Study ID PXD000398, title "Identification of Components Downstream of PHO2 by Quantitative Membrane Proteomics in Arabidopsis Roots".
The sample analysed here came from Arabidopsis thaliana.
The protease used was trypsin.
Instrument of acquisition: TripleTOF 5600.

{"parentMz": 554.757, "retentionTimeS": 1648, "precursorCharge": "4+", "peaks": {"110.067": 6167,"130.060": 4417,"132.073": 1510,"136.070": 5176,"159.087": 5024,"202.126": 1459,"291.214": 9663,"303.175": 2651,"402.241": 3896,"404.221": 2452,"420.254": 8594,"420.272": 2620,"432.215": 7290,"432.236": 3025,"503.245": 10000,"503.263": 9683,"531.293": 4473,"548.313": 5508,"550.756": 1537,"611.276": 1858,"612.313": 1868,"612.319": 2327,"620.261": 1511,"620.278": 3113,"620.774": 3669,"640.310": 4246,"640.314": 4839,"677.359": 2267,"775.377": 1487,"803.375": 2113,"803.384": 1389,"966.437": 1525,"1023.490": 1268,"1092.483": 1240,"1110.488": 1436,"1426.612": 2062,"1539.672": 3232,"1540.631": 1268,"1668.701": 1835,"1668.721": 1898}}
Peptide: (itraq4)-GTEAHYYGSEWNEQEK(itraq4)
Confidence in the match: 0.99
Formula: C92[13C]6H138N24[15N]2O33 | Monoisotopic mass: 2215.0062 Da | Explained intensity: 60% | Bonds covered: 12 of 15 | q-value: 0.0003 | Precursor neutral mass: 2214.999 Da | Stretches of unproven order: G1-T2, G8-S9, W11-N12
Peaks accounted for: y1 = 291.214 | b2 = 303.175 | y2-H2O = 402.241 | a3 = 404.221 | y2 = 420.254 | b3 = 432.215 | b4 = 503.263 | y3-NH3 = 531.293 | y3 = 548.313 | b10-H2O^2+ = 611.276 | a5 = 612.319 | b10^2+ = 620.278 | b10^2+ 13C = 620.774 | b5 = 640.314 | y4 = 677.359 | a6 = 775.377 | b6 = 803.384 | b7 = 966.437 | b9-H2O = 1092.483 | b9 = 1110.488 | b12 = 1539.672 | b13 = 1668.701